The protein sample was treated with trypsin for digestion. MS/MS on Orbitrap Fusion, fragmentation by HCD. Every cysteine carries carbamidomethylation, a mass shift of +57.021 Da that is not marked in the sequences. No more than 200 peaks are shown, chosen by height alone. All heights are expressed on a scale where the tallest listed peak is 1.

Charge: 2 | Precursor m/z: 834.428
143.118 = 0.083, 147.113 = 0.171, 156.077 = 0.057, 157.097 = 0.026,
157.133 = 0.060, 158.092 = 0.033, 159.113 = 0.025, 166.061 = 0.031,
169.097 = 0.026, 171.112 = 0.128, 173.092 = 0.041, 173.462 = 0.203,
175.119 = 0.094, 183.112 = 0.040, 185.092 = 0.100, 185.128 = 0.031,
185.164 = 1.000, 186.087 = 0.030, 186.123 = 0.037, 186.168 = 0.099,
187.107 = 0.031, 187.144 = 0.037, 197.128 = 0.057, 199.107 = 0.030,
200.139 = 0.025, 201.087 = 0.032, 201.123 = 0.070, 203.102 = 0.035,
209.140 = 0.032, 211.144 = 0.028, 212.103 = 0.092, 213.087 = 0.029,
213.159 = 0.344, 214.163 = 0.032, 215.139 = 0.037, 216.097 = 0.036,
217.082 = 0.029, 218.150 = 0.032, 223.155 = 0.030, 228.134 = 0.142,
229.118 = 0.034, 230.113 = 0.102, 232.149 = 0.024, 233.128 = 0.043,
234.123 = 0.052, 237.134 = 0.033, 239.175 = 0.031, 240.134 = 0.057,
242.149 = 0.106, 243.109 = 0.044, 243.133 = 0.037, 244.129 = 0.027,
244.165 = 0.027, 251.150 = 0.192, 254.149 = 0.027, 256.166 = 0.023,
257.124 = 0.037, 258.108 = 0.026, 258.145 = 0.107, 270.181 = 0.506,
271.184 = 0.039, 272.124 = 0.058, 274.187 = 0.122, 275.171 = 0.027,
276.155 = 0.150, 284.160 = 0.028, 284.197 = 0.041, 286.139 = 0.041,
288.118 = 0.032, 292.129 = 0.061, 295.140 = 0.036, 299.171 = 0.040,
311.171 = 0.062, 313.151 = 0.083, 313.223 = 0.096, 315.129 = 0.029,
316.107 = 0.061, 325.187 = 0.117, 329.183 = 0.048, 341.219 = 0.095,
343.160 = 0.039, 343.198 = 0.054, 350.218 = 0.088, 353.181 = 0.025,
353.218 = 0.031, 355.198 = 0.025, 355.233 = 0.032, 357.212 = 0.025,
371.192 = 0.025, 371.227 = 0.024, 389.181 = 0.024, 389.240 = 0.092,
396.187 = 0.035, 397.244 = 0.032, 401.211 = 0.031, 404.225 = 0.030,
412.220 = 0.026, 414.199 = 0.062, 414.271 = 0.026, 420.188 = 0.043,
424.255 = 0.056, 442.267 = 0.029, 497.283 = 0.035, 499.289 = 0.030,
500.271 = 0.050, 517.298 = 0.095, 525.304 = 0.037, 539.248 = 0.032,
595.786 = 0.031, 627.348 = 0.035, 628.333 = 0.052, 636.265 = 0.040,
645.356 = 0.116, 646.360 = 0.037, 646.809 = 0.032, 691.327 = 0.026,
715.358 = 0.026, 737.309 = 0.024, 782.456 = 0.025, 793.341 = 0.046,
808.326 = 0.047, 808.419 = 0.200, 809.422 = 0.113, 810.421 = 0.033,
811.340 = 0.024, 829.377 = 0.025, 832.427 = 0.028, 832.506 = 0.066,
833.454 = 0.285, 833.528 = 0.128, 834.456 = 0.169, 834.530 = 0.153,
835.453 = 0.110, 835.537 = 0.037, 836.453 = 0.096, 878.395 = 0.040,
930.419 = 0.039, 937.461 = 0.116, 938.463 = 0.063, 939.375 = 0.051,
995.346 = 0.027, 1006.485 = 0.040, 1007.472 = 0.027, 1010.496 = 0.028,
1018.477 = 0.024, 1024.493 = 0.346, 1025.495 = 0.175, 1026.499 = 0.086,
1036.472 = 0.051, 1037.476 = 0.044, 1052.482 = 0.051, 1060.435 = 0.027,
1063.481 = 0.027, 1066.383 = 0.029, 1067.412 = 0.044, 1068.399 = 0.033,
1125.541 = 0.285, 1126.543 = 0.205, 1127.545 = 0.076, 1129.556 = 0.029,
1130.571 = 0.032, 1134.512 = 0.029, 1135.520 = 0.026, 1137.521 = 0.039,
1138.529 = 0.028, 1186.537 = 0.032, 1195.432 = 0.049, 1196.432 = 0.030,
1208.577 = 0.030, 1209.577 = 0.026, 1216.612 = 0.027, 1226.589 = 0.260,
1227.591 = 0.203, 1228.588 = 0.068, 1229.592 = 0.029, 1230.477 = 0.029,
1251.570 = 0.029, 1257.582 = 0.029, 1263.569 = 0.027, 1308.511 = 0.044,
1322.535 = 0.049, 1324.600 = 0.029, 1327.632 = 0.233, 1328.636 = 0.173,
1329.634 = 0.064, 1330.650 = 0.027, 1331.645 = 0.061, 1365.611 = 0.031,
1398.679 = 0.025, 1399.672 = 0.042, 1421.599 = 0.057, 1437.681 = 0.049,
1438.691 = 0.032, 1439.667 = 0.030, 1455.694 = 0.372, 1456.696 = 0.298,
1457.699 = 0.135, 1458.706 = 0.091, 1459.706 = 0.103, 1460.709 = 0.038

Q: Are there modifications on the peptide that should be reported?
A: No modification to report.

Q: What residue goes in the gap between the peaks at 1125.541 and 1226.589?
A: Difference 101.048, in line with threonine (T) (residue mass 101.048).

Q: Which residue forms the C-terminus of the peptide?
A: Lysine, i.e. K.

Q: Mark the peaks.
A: 143.118 int. IG-CO; 147.113 y1; 171.112 int. IG; 173.092 int. AT; 185.092 int. TT-H2O; 185.164 a2; 186.168 a2 M+1; 203.102 int. TT; 212.103 int. GAT-H2O; 213.159 b2; 214.163 b2 M+1; 215.139 int. IE-CO; 217.082 int. SE; 230.113 int. GAT; 242.149 int. QI; 243.133 int. IE; 257.124 int. QQ; 258.145 y2-H2O; 270.181 b3; 271.184 b3 M+1; 276.155 y2; 292.129 int. YQ; 313.223 a4; 341.219 b4; 343.198 int. IGAT; 353.181 int. QIE-H2O; 371.192 int. QIE; 371.227 y3-H2O; 389.240 y3; 414.271 a5; 420.188 int. YQQ; 424.255 b5-H2O; 442.267 b5; 499.289 y4-H2O; 500.271 y4-NH3; 517.298 y4; 525.304 b6-H2O; 627.348 y5-H2O; 628.333 y5-NH3; 645.356 y5; 646.360 y5 M+1; 691.327 y12-NH3^2+; 808.419 y6; 809.422 y6 M+1; 810.421 y6 M+2; 937.461 y7; 938.463 y7 M+1; 1006.485 y8-H2O; 1007.472 y8-NH3; 1024.493 y8; 1025.495 y8 M+1; 1026.499 y8 M+2; 1125.541 y9; 1126.543 y9 M+1; 1127.545 y9 M+2; 1208.577 y10-H2O; 1209.577 y10-H2O M+1; 1226.589 y10; 1227.591 y10 M+1; 1228.588 y10 M+2; 1229.592 y10 M+3; 1327.632 y11; 1328.636 y11 M+1; 1329.634 y11 M+2; 1398.679 y12; 1399.672 y12 M+1; 1437.681 y13-H2O; 1438.691 y13-H2O M+1; 1455.694 y13; 1456.696 y13 M+1; 1457.699 y13 M+2; 1458.706 y13 M+3

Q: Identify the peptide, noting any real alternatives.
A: VIGATTTSEYQQIEK (0.99)

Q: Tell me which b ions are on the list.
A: b2, b3, b4 and b5.

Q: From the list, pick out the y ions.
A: y1, y2, y3, y4, y5, y6, y7, y8, y9, y10, y11, y12 and y13.

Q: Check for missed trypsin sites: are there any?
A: No missed sites.